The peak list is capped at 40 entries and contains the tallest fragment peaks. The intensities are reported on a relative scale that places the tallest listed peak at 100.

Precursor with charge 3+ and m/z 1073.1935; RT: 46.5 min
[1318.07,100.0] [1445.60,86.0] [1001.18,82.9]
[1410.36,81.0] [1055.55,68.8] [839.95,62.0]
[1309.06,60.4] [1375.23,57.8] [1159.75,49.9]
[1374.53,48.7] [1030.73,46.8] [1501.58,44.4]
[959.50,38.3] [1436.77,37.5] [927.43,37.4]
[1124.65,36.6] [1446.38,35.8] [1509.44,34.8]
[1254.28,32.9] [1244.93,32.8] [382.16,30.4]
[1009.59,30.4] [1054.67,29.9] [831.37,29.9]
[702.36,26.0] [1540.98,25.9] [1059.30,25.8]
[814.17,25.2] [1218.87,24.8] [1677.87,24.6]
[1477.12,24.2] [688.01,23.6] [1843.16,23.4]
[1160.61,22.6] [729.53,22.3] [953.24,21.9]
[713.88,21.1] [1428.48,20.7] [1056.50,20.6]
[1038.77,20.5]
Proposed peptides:
1) AQQAAIKEEASANNLSDTSQEAQEVQEAKK isolated at M+1 [tentative]
2) AQQAAIKEEASANNLSDTSQ(+0.98)EAQEVQEAKK [speculative]
3) AQQAAIKEEASAN(+0.98)NLSDTSQEAQEVQEAKK [speculative]
4) AQQAAIKEEASANNLSDTSQEAQ(+0.98)EVQEAKK [speculative]
Peak annotations for the leading candidate: y24++ 1318.07; y27++ 1445.60; y10+ 1159.75; y12+ or y25++ 1374.53; y9+ 1030.73; y8+ 959.50; y21++ 1124.65; y28++ 1509.44; b4-NH3+ 382.16; y7+ 831.37; y6+ 702.36; b16++ 814.17; y15+ 1677.87; y12++ 688.01; y10+ M+1 1160.61; y17++ 953.24; b14++ 713.88

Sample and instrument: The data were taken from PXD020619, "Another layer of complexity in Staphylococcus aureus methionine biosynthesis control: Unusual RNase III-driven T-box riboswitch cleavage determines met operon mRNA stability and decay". The specimen is from Staphylococcus aureus subsp. aureus str. Newman. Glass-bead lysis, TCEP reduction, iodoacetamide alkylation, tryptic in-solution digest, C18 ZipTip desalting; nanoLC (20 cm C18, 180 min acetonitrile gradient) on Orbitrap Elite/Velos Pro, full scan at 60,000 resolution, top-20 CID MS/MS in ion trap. Conditions of this sample: strain: Newman; material: cells; medium: chemically defined medium without methionine; treatment: methionine addition after methionine deprivation; dose: 10 mM methionine; time: 60 min after methionine addition; method: Orbitrap Elite, label-free. Proteins were cut into peptides with trypsin. Ion dissociation was performed by CID. Expect fragment mass errors of up to 0.5 m/z.